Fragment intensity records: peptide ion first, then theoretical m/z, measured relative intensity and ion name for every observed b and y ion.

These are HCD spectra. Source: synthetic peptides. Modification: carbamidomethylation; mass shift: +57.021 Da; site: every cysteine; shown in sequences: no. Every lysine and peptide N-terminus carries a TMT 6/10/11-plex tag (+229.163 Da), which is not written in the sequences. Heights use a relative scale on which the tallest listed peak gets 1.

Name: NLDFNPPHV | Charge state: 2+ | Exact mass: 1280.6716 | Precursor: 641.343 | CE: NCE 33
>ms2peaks
255.1452=0.19 [y(2)]|344.2131=0.05 [b(1)]|352.1979=0.17 [y(3)]|449.2507=0.65 [y(4)]|457.2972=0.05 [b(2)]|563.2936=0.02 [y(5)]|572.3242=0.36 [b(3)]|582.8036=0.19 [b(8)++]|
710.3621=0.03 [y(6)]|719.3926=0.21 [b(4)]|833.4355=1.00 [b(5)]|930.4882=0.05 [b(6)]

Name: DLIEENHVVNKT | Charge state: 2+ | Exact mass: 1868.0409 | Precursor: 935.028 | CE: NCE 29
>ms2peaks
345.1971=0.79 [b(1)]|458.2812=0.62 [b(2)]|463.7847=0.04 [y(6)++]|477.3234=0.28 [y(2)]|540.7798=0.07 [b(7)++]|571.3653=0.63 [b(3)]|591.3663=0.59 [y(3)]|649.8488=0.05 [y(9)++]|
690.4348=0.73 [y(4)]|700.4079=0.47 [b(4)]|762.9328=0.16 [y(11)++]|789.5032=0.41 [y(5)]|829.4504=0.46 [b(5)]|875.4986=1.00 [b(11)++]|943.4934=0.42 [b(6)]|1040.6050=0.28 [y(7)]|
1080.5522=0.44 [b(7)]|1169.6476=0.18 [y(8)]|1179.6207=0.36 [b(8)]|1278.6891=0.22 [b(9)]|1298.6902=0.28 [y(9)]|1392.7321=0.10 [b(10)]|1411.7743=0.09 [y(10)]|1524.8583=0.10 [y(11)]

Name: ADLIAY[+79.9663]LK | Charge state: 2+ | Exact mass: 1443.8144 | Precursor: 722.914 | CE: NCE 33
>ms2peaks
301.2073=0.24 [b(1)]|376.2757=0.38 [y(1)]|416.2343=1.00 [b(2)]|489.3598=0.17 [y(2)]|529.3184=0.45 [b(3)]|642.4024=0.52 [b(4)]|713.4395=0.24 [b(5)]|732.3895=0.19 [y(3)]|
803.4266=0.54 [y(4)]|916.5106=0.27 [y(5)]|956.4692=0.14 [b(6)]|1029.5947=0.35 [y(6)]|1069.5532=0.12 [b(7)]|1144.6217=0.13 [y(7)]

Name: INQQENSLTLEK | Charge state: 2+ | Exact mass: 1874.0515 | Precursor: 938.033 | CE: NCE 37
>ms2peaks
343.2543=0.70 [b(1)]|376.2757=1.00 [y(1)]|457.2972=0.52 [b(2)]|505.3183=0.53 [y(2)]|585.3558=0.41 [b(3)]|618.4024=0.40 [y(3)]|713.4144=0.34 [b(4)]|719.4501=0.48 [y(4)]|
832.5341=0.17 [y(5)]|842.4570=0.30 [b(5)]|919.5662=0.18 [y(6)]|956.4999=0.24 [b(6)]|1033.6091=0.18 [y(7)]|1043.5319=0.27 [b(7)]|1156.6160=0.16 [b(8)]|1162.6517=0.14 [y(8)]|
1257.6637=0.13 [b(9)]|1290.7102=0.08 [y(9)]|1370.7477=0.06 [b(10)]|1418.7688=0.04 [y(10)]|1499.7903=0.09 [b(11)]|1532.8118=0.10 [y(11)]

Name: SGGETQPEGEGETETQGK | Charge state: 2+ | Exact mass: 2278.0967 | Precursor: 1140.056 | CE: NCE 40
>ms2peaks
317.2022=0.23 [b(1)]|374.2237=0.12 [b(2)]|376.2757=0.29 [y(1)]|431.2452=0.19 [b(3)]|433.2972=0.63 [y(2)]|560.2878=0.71 [b(4)]|561.3558=0.27 [y(3)]|661.3354=0.49 [b(5)]|
662.4034=0.42 [y(4)]|789.3940=1.00 [b(6)]|791.4460=0.13 [y(5)]|886.4468=0.04 [b(7)]|892.4937=0.30 [y(6)]|1015.4894=0.21 [b(8)]|1021.5363=0.05 [y(7)]|1072.5109=0.11 [b(9)]|
1078.5577=0.32 [y(8)]|1201.5535=0.15 [b(10)]|1207.6003=0.06 [y(9)]|1258.5750=0.05 [b(11)]|1264.6218=0.24 [y(10)]|1387.6174=0.07 [b(12)]|1393.6644=0.09 [y(11)]|1488.6652=0.02 [b(13)]|
1490.7172=0.52 [y(12)]|1617.7078=0.06 [b(14)]|1719.8235=0.02 [y(14)]

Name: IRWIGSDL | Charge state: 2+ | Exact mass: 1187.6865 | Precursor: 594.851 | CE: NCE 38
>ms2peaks
132.1019=0.08 [y(1)]|247.1288=0.14 [y(2)]|334.1609=0.01 [y(3)]|343.2543=0.03 [b(1)]|391.1823=0.02 [y(4)]|399.7630=0.05 [b(4)++]|428.2737=0.05 [b(5)++]|471.7898=0.08 [b(6)++]|
499.3554=0.05 [b(2)]|504.2664=0.01 [y(5)]|529.3032=1.00 [b(7)++]|685.4347=0.02 [b(3)]|690.3457=0.01 [y(6)]|846.4468=0.03 [y(7)]|855.5402=0.02 [b(5)]|942.5723=0.01 [b(6)]|
1057.5992=0.02 [b(7)]

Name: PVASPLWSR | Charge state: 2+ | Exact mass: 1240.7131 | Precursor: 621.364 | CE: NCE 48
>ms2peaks
175.1190=0.87 [y(1)]|262.1510=0.23 [y(2)]|327.2230=0.05 [b(1)]|426.2914=0.69 [b(2)]|448.2303=0.14 [y(3)]|497.3285=0.74 [b(3)]|561.3143=0.04 [y(4)]|584.3605=1.00 [b(4)]|
658.3671=0.25 [y(5)]|681.4133=0.04 [b(5)]|745.3992=0.09 [y(6)]|794.4974=0.14 [b(6)]|816.4363=0.10 [y(7)]|915.5047=0.04 [y(8)]